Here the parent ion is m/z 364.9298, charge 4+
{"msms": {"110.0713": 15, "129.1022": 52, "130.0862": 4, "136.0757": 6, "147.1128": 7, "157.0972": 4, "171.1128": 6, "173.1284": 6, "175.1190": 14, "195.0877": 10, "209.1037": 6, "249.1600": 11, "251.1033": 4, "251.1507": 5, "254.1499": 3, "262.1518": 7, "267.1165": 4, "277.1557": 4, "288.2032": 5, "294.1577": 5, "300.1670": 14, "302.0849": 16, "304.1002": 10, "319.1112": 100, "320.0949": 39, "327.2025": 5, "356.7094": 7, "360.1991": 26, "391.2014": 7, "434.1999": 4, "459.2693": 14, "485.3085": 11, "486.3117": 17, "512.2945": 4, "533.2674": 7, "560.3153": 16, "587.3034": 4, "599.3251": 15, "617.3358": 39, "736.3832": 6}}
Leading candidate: GVSSGM(ox)SVSHSHIR
Confidence: 0.85
Alternative assignments: another sequence or form, probability 0.15
Mods: oxidation on M6; Theoretical neutral mass: 1455.6889 Da; Share of listed intensity explained: 19%; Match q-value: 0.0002; From protein: Large ribosomal subunit protein bL28 (rpmB, A0A857DHM6); Residues: 11-24; Measured neutral mass: 1455.690 Da; Residues whose order the peaks leave open: G1-V2, S3-V8, S9-H10, S11-H12
Labelled peaks: {"175.12": "y1", "288.20": "y2", "512.29": "y4", "736.38": "y6", "157.10": "b2", "129.10": "a2", "110.07": "imm H"}

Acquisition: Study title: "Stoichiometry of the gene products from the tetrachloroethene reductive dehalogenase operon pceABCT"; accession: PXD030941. The sample comes from Dehalobacter restrictus. Protein digestion was performed with trypsin. Instrument: Orbitrap Exploris 480, HCD.